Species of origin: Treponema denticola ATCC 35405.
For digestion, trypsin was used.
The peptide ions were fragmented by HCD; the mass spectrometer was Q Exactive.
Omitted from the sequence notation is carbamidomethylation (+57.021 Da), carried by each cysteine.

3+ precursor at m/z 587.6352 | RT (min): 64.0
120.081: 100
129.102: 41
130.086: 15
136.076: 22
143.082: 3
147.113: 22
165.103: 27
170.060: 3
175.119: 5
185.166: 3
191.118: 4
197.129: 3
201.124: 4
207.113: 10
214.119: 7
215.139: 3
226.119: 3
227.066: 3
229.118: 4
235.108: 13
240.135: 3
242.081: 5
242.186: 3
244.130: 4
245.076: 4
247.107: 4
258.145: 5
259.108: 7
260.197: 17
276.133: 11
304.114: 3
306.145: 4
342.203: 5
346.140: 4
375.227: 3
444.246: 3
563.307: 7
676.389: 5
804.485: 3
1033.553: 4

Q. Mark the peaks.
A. y1 +K at 147.113; y2 +L at 260.197; y3 +D at 375.227; y5 +TS at 563.307; y6 +I at 676.389; y7 +K at 804.485; y9 +ND at 1033.553; b2 +FQ at 276.133; y1-H2O at 129.102; y1-NH3 at 130.086; y2-H2O at 242.186; y4-H2O at 444.246; b2-NH3 at 259.108; int(AA) at 143.082; int(IT-H2O) at 197.129; int(DL-CO) at 201.124; int(YA-CO) at 207.113; int(IT) at 215.139; int(DL) at 229.118; int(YA) at 235.108; int(DK) at 244.130; int(TSD) at 304.114; int(YAA) at 306.145; F immonium at 120.081; Y immonium at 136.076

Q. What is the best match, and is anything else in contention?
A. FQYAAFNDKITSDLK
Certainty: 0.99